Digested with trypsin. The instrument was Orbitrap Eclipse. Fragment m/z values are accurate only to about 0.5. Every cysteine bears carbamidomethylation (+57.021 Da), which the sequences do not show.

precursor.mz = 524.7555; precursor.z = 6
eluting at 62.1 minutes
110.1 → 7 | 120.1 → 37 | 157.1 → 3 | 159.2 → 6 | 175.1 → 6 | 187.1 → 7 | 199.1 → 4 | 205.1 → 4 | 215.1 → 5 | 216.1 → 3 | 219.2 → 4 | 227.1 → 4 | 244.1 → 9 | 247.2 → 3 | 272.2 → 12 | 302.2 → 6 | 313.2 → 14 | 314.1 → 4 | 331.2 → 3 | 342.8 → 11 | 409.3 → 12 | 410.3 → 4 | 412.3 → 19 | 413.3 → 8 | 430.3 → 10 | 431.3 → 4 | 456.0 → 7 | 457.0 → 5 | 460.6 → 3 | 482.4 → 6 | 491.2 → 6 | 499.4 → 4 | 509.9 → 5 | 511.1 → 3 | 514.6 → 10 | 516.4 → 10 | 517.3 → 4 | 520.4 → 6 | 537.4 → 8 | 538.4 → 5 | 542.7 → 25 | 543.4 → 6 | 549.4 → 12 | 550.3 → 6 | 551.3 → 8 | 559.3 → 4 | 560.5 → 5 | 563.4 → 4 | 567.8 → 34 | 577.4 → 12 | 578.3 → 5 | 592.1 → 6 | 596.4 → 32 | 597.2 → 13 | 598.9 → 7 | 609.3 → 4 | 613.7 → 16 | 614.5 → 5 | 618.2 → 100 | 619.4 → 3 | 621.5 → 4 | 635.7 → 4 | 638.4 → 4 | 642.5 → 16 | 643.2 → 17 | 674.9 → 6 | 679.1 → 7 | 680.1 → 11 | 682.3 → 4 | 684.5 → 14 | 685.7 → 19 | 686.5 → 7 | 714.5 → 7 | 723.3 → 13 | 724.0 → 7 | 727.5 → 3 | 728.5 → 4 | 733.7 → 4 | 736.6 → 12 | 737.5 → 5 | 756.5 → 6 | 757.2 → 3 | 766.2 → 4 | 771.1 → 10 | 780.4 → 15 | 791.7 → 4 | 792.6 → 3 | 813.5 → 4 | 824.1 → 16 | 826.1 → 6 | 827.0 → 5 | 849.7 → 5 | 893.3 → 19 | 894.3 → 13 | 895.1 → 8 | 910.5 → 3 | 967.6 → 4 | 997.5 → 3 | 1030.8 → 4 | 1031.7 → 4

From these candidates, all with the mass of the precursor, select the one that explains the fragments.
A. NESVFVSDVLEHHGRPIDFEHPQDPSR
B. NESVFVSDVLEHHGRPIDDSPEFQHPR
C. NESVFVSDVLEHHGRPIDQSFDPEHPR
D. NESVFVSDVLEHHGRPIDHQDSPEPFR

Choose B, NESVFVSDVLEHHGRPIDDSPEFQHPR.

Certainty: very high
Fragment annotation:
110.1: imm(H)
120.1: imm(F)
175.1: y(1)
244.1: b(2)
272.2: y(2)
313.2: b(3)-18
331.2: b(3)
342.8: y(5)^2
409.3: y(3)
410.3: y(3)+i
412.3: b(4)-18
430.3: b(4)
537.4: y(4)
549.4: a(5)
577.4: b(5)
578.3: b(5)+i
642.5: y(16)^3
684.5: y(5)
685.7: y(17)^3
723.3: y(18)^3
813.5: y(6)
910.5: y(7)
997.5: y(8)